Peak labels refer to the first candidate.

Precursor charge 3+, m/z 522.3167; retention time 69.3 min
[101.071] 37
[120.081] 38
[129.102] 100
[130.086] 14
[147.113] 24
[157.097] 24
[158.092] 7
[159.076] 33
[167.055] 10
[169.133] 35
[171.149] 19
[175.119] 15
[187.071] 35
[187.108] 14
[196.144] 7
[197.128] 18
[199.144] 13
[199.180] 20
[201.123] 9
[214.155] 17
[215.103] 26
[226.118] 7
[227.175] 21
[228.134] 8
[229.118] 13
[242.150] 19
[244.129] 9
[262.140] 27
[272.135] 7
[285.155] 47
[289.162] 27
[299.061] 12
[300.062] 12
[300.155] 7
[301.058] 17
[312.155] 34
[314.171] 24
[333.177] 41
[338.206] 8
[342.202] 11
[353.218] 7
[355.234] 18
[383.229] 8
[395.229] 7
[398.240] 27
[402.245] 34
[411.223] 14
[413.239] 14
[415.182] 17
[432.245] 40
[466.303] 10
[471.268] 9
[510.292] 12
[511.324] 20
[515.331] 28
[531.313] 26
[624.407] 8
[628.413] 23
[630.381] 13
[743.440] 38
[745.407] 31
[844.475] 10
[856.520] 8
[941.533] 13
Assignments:
y1 +K 147.113
y2 +D 262.140
y3 +A 333.177
y4 +V 432.245
y5 +V 531.313
y6 +V 630.381
y7 +D 745.407
y8 +V 844.475
y9 +P 941.533
y9^2 471.268
b2 +GV 157.097
b3 +Q 285.155
b4 +L 398.240
b5 +L 511.324
b6 +L 624.407
y1-NH3 130.086
y2-H2O 244.129
a2 129.102
internal PVD 312.155
internal VDV 314.171
internal QLL 355.234
internal PVDV 411.223
internal VDVV 413.239
internal PVDVV 510.292
imm Q 101.071
Likeliest peptide: GVQLLLPVDVVVADK (99%)
Modifications: none
Error: +3.0 ppm
Backbone bonds with an ion: 13 of 14
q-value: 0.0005
Order not shown by the fragments: G1-V2

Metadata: The sample was sourced from Synechococcus elongatus PCC 7942 = FACHB-805. Recorded for this sample: strain: PCC 7942; material: isolated thylakoid membranes; genotype: wild type; medium: BG11; treatment: growth light (40 µmol photons m-2 s-1); time: 14 days. Enzyme used for proteolysis: trypsin. Instrument = Q Exactive.